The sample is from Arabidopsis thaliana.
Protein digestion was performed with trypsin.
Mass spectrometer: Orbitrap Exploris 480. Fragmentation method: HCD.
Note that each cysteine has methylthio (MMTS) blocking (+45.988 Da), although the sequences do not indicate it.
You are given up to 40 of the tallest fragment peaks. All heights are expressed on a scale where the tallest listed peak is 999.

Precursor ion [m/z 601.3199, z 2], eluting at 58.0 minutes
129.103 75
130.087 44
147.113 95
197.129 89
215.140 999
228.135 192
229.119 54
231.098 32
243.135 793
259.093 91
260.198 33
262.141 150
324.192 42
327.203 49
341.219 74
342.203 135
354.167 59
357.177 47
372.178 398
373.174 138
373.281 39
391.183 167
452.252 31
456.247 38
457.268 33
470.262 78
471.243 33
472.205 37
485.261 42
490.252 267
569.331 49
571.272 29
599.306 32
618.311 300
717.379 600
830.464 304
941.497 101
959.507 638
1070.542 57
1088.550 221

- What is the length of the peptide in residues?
  It contains 10 residues.

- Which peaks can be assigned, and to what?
  y1-H2O 129.103
y1-NH3 130.087
y1 147.113
a2 215.140
int. VQ 228.135
int. VE 229.119
int. EE-CO 231.098
b2 243.135
int. EE 259.093
y2 262.141
int. EIV-H2O 324.192
int. VQV 327.203
int. IVQ 341.219
int. EIV 342.203
b3-H2O 354.167
int. QVE 357.177
b3 372.178
y3-H2O 373.174
y3 391.183
int. VQVE 456.247
a4 457.268
int. EIVQ 470.262
int. EEIV 471.243
int. QVED 472.205
b4 485.261
y4 490.252
y5 618.311
y6 717.379
y7 830.464
y8-H2O 941.497
y8 959.507
y9-H2O 1070.542
y9 1088.550

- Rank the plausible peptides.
  LEEIVQVEDK [99%]

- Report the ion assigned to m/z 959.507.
  That peak, m/z 959.507, is y8: the last 8 residues (EIVQVEDK), charge 1+.

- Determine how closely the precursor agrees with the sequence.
  The calculated value is m/z 601.3192, and the resulting error is +1.2 ppm.

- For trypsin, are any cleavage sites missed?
  No missed sites.

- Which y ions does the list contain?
  y1, y2, y3, y4, y5, y6, y7, y8 and y9.